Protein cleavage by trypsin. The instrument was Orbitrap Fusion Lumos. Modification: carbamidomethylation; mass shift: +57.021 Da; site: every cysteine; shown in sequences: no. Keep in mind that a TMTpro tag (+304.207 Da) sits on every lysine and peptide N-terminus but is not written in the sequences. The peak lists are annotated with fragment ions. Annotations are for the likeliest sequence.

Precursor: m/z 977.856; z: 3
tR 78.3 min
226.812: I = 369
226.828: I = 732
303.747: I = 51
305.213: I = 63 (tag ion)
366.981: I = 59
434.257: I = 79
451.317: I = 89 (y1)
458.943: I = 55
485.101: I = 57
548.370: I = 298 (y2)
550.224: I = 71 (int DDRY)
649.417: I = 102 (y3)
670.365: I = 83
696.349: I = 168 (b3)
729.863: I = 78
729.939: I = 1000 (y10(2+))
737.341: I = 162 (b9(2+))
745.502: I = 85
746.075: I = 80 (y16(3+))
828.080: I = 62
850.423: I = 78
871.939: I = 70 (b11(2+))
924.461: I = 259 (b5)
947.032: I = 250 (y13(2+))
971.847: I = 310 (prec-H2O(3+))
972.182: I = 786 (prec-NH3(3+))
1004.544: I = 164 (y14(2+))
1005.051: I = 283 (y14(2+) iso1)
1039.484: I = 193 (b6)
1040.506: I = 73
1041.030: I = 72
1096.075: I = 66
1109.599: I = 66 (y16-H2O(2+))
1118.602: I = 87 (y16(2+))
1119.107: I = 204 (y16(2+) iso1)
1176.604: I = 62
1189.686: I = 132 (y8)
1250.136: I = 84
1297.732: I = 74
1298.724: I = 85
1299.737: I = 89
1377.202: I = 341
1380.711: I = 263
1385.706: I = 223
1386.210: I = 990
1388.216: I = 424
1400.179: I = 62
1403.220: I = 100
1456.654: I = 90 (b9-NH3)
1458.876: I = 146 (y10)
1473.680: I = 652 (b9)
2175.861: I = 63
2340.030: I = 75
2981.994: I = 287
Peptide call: FEDLDDRYDLRPSAWVTPK, probability 90%
Formula: C121[13C]14H205N29[15N]4O39
Bonds covered: 8 of 18
Observed mass: 2930.546 Da
Order not shown by the fragments: F1-D3, L4-D5, R7-D9, L10-R11, P12-V16